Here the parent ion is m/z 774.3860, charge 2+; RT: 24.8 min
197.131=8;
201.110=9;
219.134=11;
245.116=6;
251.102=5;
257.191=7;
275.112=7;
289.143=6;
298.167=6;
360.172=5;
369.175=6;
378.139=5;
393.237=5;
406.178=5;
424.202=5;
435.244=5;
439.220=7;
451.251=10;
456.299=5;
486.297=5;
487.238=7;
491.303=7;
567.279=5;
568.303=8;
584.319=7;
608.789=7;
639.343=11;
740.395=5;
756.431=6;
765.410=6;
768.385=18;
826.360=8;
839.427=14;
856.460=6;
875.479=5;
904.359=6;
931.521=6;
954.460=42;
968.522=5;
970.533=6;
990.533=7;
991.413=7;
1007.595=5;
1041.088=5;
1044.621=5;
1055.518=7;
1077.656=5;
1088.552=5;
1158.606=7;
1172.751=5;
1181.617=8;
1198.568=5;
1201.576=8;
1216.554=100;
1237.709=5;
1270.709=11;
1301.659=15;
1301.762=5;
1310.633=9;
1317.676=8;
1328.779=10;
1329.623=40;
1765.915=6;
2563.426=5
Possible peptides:
- KPSPSAAEADFDIVT, probability 0.99
Modifications: none
Mass error: +3.8 ppm
Cleavages seen: 7 of 14
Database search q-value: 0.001
Source protein: Tax1-binding protein 1 (TAX1BP1, Q86VP1)
Location: 506-520
Measured neutral mass: 1546.757 Da
Order not shown by the fragments: K1-A6, F11-D12, V14-T15
Annotation:
219.134	y2
568.303	b6
639.343	b7
768.385	b8
839.427	b9
954.460	b10
1216.554	b12
608.789	b12(2+)
1329.623	b13
740.395	a8
369.175	int(PSPS)

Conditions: Biological source: Homo sapiens. Experimental condition: run type: fraction series; strain: IHW09043; material: HLA-homozygous B lymphoblastoid cells; medium: RPMI with 15% fetal bovine serum and sodium pyruvate; extract: HLA-DQ-bound peptides (SPVL3 antibody affinity eluate); fraction: RP-HPLC fraction 21. No protease step here; the peptides were measured undigested. Measurements were performed with TripleTOF 5600 as the instrument.